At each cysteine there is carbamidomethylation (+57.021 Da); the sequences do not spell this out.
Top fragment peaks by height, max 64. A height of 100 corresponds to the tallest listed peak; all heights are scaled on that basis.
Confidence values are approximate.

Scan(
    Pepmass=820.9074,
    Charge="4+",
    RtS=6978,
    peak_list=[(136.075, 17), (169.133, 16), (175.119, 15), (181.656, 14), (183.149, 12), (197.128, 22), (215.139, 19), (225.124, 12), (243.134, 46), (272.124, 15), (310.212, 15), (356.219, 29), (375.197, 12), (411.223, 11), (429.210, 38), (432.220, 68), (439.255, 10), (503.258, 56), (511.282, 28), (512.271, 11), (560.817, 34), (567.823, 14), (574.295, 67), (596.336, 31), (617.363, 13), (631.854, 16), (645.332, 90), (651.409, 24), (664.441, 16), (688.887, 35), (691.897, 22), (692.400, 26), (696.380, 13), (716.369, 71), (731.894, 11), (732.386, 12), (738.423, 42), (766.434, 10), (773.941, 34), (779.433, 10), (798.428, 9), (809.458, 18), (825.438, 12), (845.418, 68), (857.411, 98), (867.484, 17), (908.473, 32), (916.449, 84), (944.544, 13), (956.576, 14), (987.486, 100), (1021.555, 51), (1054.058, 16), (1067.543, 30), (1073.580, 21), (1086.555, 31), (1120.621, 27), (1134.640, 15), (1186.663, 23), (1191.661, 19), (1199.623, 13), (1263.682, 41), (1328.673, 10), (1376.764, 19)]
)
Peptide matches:
- LGIPVIAILDTNCDPDEVDYPIPGNDDAIR, possible
Neutral mass: 3279.600 Da
Interpreted peaks: y1 175.119 | y8 857.411 | y8^2+ 429.210 | y10 1067.543 | b7 664.441 | immonium Y 136.075
Probable co-eluting peptide: ELLPVVDTPGIELVAAEAAAAGAER, charge 3, m/z 821.44; its peaks: b2 243.134 | b3 356.219 | y3 375.197 | y4 432.220 | y5 503.258 | y6 574.295 | y7 645.332 | b6 651.409 | y8 716.369 | b7 766.434 | b8 867.484 | y10 916.449 | y11 987.486 | b10 1021.555 | y12 1086.555 | b11 1134.640 | b12 1263.682 | y14 1328.673 | b13 1376.764

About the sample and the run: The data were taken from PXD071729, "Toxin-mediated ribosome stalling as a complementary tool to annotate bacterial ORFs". In terms of species, the sample is from Mycobacterium tuberculosis H37Rv. Protease for the digest: trypsin. Mass spectrometer used: Orbitrap Eclipse.